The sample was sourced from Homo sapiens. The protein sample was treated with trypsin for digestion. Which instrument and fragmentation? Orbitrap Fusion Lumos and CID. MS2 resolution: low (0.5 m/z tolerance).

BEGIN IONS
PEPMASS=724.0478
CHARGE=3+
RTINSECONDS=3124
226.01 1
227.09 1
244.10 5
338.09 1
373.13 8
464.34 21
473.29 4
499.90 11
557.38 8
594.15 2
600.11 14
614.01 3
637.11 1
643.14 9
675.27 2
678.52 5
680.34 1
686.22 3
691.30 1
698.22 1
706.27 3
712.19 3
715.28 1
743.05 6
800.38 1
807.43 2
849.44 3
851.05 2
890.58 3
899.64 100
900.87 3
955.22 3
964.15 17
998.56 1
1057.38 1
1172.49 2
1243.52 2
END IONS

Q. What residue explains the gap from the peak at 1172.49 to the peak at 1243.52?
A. The gap equals 71.03 and corresponds to alanine (A), which has a residue mass of 71.04.

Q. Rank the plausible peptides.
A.
  NEEPSEEEIDAPK[TMT6plex]PK[TMT6plex] (99%)

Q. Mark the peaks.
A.
244.10  b2
373.13  b3
464.34  y4²⁺ or b8-NH3²⁺
473.29  y2
499.90  y5²⁺
600.11  y12³⁺
614.01  y7²⁺
643.14  y13³⁺
678.52  y8²⁺
686.22  b6
743.05  y9²⁺
849.44  b13²⁺
851.05  y11²⁺
890.58  y12-H2O²⁺
899.64  y12²⁺
955.22  y13-H2O²⁺
964.15  y13²⁺
1057.38  b9
1172.49  b10
1243.52  b11

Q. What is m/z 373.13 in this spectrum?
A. m/z 373.13 corresponds to b3, i.e. the first 3 residues (NEE), charge 1+.

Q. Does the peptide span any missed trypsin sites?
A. Zero.